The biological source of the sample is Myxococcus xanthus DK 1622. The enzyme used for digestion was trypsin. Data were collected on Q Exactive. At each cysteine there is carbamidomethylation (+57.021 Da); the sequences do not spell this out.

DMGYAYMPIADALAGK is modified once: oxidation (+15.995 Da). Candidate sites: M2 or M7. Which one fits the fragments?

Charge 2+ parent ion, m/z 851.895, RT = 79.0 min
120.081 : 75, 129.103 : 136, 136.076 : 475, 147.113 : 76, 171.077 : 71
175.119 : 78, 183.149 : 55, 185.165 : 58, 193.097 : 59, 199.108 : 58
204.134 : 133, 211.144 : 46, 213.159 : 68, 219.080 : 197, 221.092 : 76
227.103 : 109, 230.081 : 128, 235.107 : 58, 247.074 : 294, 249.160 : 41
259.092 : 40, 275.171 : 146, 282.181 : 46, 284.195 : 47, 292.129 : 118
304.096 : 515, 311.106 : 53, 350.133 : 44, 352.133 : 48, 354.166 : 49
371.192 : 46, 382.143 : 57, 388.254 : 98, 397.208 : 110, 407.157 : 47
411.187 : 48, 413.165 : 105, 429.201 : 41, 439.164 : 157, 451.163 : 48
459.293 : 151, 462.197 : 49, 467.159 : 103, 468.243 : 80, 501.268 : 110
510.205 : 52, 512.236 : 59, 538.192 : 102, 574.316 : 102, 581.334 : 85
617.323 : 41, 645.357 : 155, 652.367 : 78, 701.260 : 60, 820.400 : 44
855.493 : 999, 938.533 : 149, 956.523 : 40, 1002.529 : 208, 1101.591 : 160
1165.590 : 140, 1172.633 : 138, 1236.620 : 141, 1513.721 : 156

Checked against b2 at 247.074, b3 at 304.096 and y10 at 1002.529: M7 fits, no fit for M2. M7 is the modified position, so the peptide reads DMGYAYM(ox)PIADALAGK.

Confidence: 0.99
Matched peaks: y1-H2O (129.103) | Y immonium (136.076) | y1 (147.113) | internal PI-CO (183.149) | internal GY-CO (193.097) | y2 (204.134) | internal PI (211.144) | a2 (219.080) | internal GY (221.092) | internal YA (235.107) | b2 (247.074) | y3 (275.171) | internal PIA (282.181) | internal GYA (292.129) | b3 (304.096) | internal YM(ox) (311.106) | internal MGY (352.133) | internal IADA (371.192) | internal AYM(ox) (382.143) | y4 (388.254) | internal PIAD (397.208) | a4 (439.164) | y5 (459.293) | b4 (467.159) | internal PIADA (468.243) | a5 (510.205) | b5 (538.192) | y6 (574.316) | y7 (645.357) | b6 (701.260) | y9 (855.493) | y10-CH4SO (938.533) | y10 (1002.529) | y11-CH4SO (1101.591) | y11 (1165.590) | y12-CH4SO (1172.633) | y12 (1236.620)